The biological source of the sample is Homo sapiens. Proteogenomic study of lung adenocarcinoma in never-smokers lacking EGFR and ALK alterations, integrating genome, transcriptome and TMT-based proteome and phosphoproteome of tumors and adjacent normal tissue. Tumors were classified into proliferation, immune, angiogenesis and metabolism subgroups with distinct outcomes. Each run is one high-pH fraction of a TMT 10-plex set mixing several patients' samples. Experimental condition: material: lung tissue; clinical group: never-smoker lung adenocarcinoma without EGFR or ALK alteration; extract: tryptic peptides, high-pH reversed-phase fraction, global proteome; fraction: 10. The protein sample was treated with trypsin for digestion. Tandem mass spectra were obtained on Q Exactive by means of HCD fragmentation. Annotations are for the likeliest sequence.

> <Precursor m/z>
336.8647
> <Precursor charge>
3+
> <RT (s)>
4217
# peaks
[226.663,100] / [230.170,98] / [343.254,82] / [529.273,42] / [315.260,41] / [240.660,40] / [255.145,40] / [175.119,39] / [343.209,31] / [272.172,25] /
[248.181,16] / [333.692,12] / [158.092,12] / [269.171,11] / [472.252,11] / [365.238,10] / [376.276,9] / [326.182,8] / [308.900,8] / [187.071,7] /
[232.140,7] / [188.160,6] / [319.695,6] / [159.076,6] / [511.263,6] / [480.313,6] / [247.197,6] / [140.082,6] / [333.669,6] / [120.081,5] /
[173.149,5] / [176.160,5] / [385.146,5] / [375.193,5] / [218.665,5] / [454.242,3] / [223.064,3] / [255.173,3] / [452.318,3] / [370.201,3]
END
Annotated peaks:
y1	175.119
y2	272.172
y3	343.209
y4	472.252
y5	529.273
y6^2	333.669
b1	343.254
b2	480.313
b2^2	240.660
b3^2	269.171
b4^2	333.692
y1-17	158.092
y2-17	255.145
y3-17	326.182
y4-18	454.242
y5-18	511.263
a1	315.260
a2	452.318
int. GE-28	159.076
int. GE	187.071
whole tag	230.170
ID: (+229.16)-LHGEAPR, probability 0.99
PTMs: a TMT 6/10/11-plex tag on the N-terminus | Molecular formula: C41[13C]4H74N13[15N]O12 | Precursor mass error: +0.7 ppm | Bond coverage: 6 of 6 | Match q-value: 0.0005 | Protein's organism: Homo sapiens | Precursor neutral mass: 1007.572 Da